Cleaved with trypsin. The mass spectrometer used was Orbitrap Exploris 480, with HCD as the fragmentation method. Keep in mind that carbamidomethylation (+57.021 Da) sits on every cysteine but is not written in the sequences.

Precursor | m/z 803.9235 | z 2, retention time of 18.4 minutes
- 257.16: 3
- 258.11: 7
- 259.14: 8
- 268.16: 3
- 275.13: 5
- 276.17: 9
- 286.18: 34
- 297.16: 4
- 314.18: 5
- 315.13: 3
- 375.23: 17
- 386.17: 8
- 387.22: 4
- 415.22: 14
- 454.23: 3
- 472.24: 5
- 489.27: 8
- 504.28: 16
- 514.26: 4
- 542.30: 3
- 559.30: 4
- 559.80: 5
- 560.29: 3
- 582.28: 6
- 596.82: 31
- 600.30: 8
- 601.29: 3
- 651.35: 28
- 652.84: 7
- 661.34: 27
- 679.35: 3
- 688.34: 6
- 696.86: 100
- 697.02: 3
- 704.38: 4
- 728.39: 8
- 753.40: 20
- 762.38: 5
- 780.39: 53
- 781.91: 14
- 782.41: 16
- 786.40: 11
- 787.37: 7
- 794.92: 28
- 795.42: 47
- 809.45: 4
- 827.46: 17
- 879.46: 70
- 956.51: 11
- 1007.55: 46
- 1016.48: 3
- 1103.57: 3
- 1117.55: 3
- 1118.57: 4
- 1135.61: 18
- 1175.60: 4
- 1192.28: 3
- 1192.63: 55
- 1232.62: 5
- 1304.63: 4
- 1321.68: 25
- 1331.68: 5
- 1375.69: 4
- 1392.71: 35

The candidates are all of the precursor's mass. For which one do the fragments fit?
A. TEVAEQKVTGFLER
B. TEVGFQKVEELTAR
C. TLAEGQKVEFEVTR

TLAEGQKVEFEVTR, candidate C.

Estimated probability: 99%
Assignments: 257.16 is int. QK; 258.11 is int. AEG; 259.14 is y2-NH3; 268.16 is b3-H2O; 276.17 is y2; 286.18 is b3; 314.18 is int. GQK; 315.13 is int. EGQ; 375.23 is y3; 386.17 is int. AEGQ; 387.22 is a4; 415.22 is b4; 454.23 is b5-H2O; 472.24 is b5; 504.28 is y4; 559.30 is y9-H2O^2; 559.80 is y9-NH3^2; 582.28 is b6-H2O; 596.82 is y10^2; 600.30 is b6; 651.35 is y5; 661.34 is y11^2; 688.34 is y12-NH3^2; 696.86 is y12^2; 728.39 is b7; 753.40 is y13^2; 762.38 is y6-H2O; 780.39 is y6; 794.92 is prec-H2O^2; 795.42 is prec-NH3^2; 809.45 is b8-H2O; 827.46 is b8; 879.46 is y7; 956.51 is b9; 1007.55 is y8; 1103.57 is b10; 1118.57 is y9-NH3; 1135.61 is y9; 1175.60 is y10-NH3; 1192.63 is y10; 1232.62 is b11; 1321.68 is y11; 1331.68 is b12; 1375.69 is y12-NH3; 1392.71 is y12